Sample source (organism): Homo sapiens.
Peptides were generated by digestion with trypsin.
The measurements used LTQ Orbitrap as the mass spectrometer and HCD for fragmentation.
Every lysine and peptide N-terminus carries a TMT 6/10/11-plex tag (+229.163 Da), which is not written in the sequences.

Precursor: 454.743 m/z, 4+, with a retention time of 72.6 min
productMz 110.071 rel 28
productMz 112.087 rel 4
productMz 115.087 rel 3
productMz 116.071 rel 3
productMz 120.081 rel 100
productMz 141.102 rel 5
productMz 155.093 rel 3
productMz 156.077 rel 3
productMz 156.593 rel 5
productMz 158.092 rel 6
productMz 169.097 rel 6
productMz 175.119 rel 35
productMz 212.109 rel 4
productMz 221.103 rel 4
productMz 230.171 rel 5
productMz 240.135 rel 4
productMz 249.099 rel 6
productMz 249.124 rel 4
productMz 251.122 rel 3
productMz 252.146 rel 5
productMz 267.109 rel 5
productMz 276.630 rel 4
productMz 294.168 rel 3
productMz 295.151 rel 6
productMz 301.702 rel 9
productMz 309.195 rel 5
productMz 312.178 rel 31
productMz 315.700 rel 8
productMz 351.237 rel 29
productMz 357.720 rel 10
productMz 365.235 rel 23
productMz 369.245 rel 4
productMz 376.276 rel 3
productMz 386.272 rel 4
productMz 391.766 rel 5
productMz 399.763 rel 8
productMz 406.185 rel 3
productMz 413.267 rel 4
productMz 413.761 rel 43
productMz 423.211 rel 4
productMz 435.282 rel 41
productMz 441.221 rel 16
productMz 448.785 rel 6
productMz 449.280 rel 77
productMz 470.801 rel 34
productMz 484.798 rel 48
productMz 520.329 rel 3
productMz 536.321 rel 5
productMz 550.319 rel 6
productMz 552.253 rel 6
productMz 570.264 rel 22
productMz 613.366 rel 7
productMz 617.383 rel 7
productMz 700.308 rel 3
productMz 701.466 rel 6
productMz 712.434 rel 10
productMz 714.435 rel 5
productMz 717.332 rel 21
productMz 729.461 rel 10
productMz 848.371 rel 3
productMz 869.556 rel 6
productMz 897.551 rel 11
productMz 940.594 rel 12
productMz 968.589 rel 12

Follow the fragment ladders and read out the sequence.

Precursor: m/z 454.743; charge: 4+; neutral mass: 1814.943 Da.

From a start of water plus a proton (19.018), the y ions read from the C-terminal end:
y1 175.119: +156.101 = R
y2 312.178: +137.059 = H
y3 441.221: +129.043 = E
y4 570.264: +129.043 = E
y5 717.332: +147.068 = F
y6 848.371: +131.039 = M
Spacing between the final y ion and MH+: 967.58 = an unassigned stretch

b series, N-terminal residue first, counted from a proton (1.007):
b1 386.272: +385.265 = R with the terminal +229.16
b(n) 729.461: +343.189 = an unassigned stretch
b(n) 897.551: +168.090 = a gap that may be A + P (this step gives no order)
b(n) 968.589: +71.038 = A

That gives R{343.189}{168.090}AMFEEHR; these steps do not settle the rest.

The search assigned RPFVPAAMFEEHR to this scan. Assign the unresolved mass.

343.189 = PFV (calculated 343.190)
168.090 = PA (calculated 168.090)
The peptide's calculated mass is 1814.945 Da.

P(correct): 99%
Peak annotations: 110.071 = imm H, 112.087 = imm R-17, 120.081 = imm F, 141.102 = int(PA-28), 156.593 = y2(2+), 158.092 = y1-17, 169.097 = int(PA), 175.119 = y1, 212.109 = y3-18(2+), 230.171 = tag ion, 240.135 = int(PAA), 249.099 = int(EH-18), 267.109 = int(EH), 276.630 = y4-18(2+), 294.168 = y2-18, 295.151 = y2-17, 312.178 = y2, 315.700 = b3(2+), 365.235 = b4(2+), 386.272 = b1, 413.761 = b5(2+), 423.211 = y3-18, 441.221 = y3, 449.280 = b6(2+), 484.798 = b7(2+), 550.319 = b8(2+), 552.253 = y4-18, 570.264 = y4, 613.366 = b3-17, 700.308 = y5-17, 701.466 = a4, 712.434 = b4-17, 717.332 = y5, 729.461 = b4, 848.371 = y6, 869.556 = a6, 897.551 = b6, 940.594 = a7, 968.589 = b7